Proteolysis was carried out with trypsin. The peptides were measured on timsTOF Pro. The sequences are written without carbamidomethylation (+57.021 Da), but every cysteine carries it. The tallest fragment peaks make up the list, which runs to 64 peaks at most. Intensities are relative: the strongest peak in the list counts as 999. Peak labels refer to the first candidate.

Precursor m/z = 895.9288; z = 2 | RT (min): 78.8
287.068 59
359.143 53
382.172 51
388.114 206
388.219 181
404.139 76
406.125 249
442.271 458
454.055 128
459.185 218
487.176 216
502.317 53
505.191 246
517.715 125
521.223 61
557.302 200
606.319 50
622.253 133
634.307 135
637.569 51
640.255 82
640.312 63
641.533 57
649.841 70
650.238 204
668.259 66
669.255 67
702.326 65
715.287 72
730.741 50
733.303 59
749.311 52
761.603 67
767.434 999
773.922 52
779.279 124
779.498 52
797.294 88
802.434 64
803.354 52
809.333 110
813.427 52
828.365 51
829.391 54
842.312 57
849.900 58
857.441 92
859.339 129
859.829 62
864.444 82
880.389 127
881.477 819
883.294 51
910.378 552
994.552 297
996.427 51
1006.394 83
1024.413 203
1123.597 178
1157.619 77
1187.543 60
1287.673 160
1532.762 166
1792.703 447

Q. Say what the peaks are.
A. 442.271 y4 | 557.302 y5 +D | 767.434 y7 +PL | 881.477 y8 +N | 994.552 y9 +L | 1123.597 y10 +E | 1532.762 y13 +M[Oxidation]VY | 406.125 b3 +EEM[Oxidation] | 505.191 b4 +V | 668.259 b5 +Y | 797.294 b6 +E | 910.378 b7 +L | 1024.413 b8 +N | 864.444 y8-NH3 | 388.114 b3-H2O | 487.176 b4-H2O | 650.238 b5-H2O | 779.279 b6-H2O | 1006.394 b8-H2O | 640.255 a5 | 996.427 a8

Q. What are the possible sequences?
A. EEM[Oxidation]VYELNPLDPLGR
Match confidence: 0.99

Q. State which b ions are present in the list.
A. b3, b4, b5, b6, b7 and b8.

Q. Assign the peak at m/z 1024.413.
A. The identity of the m/z 1024.413 peak is b8: the first 8 residues (EEMVYELN), charge 1+.

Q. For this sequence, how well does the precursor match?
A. The error is -7.0 ppm relative to the theoretical m/z of 895.9351.

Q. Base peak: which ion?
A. The identity of the m/z 767.434 peak is y7: the last 7 residues (PLDPLGR), charge 1+.